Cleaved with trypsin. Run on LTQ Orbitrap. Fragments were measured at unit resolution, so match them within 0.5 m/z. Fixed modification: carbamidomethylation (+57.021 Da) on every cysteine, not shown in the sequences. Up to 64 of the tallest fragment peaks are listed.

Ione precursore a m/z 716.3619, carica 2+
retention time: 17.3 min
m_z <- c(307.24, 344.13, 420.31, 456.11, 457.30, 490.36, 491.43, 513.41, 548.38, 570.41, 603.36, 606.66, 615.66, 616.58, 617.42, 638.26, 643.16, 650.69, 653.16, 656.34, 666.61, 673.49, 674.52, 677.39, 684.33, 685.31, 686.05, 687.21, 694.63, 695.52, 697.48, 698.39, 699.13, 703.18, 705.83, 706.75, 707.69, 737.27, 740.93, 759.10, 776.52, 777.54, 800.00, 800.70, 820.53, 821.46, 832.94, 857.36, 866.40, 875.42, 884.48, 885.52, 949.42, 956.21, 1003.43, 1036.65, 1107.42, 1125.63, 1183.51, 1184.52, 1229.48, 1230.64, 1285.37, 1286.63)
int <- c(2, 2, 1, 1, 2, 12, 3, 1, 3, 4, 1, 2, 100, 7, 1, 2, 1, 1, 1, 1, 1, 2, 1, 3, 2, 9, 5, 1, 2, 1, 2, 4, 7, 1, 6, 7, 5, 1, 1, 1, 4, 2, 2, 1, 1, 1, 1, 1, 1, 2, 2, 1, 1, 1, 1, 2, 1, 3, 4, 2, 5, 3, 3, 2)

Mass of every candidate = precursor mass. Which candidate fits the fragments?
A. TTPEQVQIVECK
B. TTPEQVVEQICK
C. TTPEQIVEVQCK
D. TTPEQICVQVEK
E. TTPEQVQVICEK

Answer B: TTPEQVVEQICK. Count the b and y ions that match: 9 for A, 13 for B, 7 for C, 5 for D and 7 for E.

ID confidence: firm, 99%
Peak labels:
mz,ion
307.24,y2
548.38,y4
615.66,y10^2+
638.26,b6-H2O
677.39,y5
776.52,y6
777.54,y6 iso1
1125.63,b10